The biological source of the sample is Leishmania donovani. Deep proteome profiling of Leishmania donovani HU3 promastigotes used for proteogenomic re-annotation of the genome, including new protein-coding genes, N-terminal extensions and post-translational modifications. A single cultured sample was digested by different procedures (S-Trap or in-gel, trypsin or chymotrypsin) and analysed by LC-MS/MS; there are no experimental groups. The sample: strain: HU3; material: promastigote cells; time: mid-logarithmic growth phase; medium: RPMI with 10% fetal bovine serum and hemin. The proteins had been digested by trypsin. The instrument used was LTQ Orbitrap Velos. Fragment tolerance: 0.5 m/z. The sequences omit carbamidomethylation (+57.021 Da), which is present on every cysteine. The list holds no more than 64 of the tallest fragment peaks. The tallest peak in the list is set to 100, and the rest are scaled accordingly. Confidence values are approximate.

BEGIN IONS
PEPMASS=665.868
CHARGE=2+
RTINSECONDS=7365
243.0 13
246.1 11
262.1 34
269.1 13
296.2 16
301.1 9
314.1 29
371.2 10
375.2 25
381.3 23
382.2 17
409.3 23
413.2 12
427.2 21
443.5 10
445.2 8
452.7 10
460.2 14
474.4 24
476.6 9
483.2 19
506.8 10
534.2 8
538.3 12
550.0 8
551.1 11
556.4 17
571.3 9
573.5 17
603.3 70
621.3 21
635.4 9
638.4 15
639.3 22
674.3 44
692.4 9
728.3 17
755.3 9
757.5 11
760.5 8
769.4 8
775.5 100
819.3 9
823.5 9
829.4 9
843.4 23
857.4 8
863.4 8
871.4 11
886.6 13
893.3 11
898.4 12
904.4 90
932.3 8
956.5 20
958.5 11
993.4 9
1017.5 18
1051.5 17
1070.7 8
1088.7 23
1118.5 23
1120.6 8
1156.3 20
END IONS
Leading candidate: ELALQ(deam)TAEVISR
Reliability: secure, 99%
PTMs: deamidation on Q5; Monoisotopic mass: 1329.7140 Da; Share of listed intensity explained: 57%; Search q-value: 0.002; Protein: Probable eukaryotic initiation factor 4A (CGC20_4560, A0A3S5H4X0); Position in protein: 105-116
Ions assigned:
mz,ion
243.0,b2
262.1,y2
296.2,b3-H2O
314.1,b3
375.2,y3
409.3,b4-H2O
427.2,b4
452.7,y8(2+)
474.4,y4
538.3,b5-H2O
556.4,b5
603.3,y5
639.3,b6-H2O
674.3,y6
728.3,b7
775.5,y7
857.4,b8
904.4,y8
956.5,b9
1017.5,y9
1051.5,b10-H2O
1088.7,y10